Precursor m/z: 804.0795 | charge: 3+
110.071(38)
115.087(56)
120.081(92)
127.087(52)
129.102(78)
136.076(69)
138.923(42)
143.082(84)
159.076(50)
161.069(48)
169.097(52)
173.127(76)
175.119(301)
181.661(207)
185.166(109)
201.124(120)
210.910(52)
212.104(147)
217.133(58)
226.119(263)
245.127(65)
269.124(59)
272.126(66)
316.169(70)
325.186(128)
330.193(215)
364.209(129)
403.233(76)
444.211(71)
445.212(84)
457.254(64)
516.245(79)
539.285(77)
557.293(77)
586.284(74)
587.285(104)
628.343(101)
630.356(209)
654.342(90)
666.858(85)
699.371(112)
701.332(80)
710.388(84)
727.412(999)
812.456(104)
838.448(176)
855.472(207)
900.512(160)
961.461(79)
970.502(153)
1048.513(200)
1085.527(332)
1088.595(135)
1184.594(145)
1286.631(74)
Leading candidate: AALSGGELLGQQTVDDQPGGIVER
Conf.: 0.99
Next best: none close
PTMs: none
Molecular formula: C101H168N30O38
Calculated monoisotopic mass: 2409.2136 Da
Explained intensity: 57%
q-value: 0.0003
Source protein: Conserved hypothetical alanine and leucine rich protein (Rv3603c, O06279)
Protein positions: 206-229
Taxon: Mycobacterium tuberculosis
Order not shown by the fragments: L3-E7, G10-T13, G19-I21, V22-E23
Assigned peaks: 115.087 = a2 | 143.082 = b2 | 175.119 = y1 | 201.124 = int(LS) | 212.104 = int(PGG) | 226.119 = int(QP) | 325.186 = b4-H2O | 364.209 = y7++ | 403.233 = y3 | 444.211 = int(QTVD) | 586.284 = b7 | 630.356 = y6 | 699.371 = b8 | 710.388 = y7-NH3 | 727.412 = y7 | 812.456 = b9 | 838.448 = y8-NH3 | 855.472 = y8 | 970.502 = y9 | 1085.527 = y10 | 1184.594 = y11

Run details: The sample material stems from Mycobacterium tuberculosis H37Rv. The proteins were cleaved with trypsin. Acquired on Orbitrap Eclipse.